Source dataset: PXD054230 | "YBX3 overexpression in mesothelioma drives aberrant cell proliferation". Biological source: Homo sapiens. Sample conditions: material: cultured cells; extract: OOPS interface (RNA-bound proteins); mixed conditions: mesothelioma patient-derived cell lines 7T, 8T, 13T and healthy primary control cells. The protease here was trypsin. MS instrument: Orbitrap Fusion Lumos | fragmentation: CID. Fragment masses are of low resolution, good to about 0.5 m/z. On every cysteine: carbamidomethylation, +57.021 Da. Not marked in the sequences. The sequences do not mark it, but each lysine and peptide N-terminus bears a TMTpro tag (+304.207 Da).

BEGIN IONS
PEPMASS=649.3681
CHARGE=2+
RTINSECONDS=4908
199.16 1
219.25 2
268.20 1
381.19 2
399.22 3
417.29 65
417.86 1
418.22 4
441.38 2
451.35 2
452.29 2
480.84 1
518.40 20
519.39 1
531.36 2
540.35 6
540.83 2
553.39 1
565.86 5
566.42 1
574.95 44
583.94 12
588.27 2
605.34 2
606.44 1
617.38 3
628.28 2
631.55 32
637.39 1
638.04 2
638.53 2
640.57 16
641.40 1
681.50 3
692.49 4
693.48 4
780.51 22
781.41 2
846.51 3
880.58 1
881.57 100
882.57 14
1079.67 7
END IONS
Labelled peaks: y2 at 219.25, y4 at 417.29, y5 at 518.40, y6 at 617.38, y8 at 846.51, b3 at 681.50, b4 at 780.51, b5 at 881.57, b7 at 1079.67, y4-H2O at 399.22, parent-H2O²⁺ at 640.57, y5+i at 519.39, b4+i at 781.41, b5+i at 882.57
Plausible peptides:
1) FTQVTPTSL, 99%
Calculated mass: 1296.7250 Da | Precursor mass error: -2.6 ppm | Bonds covered: 5 of 8 | Protein's organism: Homo sapiens | Specificity: one end was not made by the enzyme